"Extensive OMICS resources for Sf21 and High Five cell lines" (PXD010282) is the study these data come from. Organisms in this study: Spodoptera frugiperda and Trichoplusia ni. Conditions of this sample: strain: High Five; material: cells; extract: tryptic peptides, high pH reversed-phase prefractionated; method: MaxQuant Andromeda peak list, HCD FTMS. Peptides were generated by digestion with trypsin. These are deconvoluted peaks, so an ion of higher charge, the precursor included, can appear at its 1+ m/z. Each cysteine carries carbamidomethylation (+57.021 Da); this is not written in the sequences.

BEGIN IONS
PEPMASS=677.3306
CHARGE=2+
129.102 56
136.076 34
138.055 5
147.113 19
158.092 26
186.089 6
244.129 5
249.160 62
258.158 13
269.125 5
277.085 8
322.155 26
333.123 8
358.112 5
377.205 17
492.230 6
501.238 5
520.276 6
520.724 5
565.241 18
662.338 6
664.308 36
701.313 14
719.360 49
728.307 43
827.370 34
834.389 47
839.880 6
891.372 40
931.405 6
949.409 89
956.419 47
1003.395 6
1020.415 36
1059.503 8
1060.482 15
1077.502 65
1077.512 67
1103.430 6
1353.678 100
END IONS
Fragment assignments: y1+ at 147.113 | y3+ at 377.205 | y4+ at 492.230 | y6+ at 662.338 | y7+ at 719.360 | y8+ at 834.389 | y9+ at 949.409 | y10+ at 1077.502 | b4+ at 520.276 | y1-H2O+ at 129.102 | y9-H2O+ at 931.405 | y10-H2O+ at 1059.503 | b10-H2O+ at 1060.482 | a2+ at 249.160 | int(KD) at 244.129 | immonium Y at 136.076
Possible identities:
1. YIKDN(deam)GGIDTEK (confidence 0.99)
Mods: deamidation on N5
Elemental formula: C58H92N14O23
Bonds covered: 8 of 11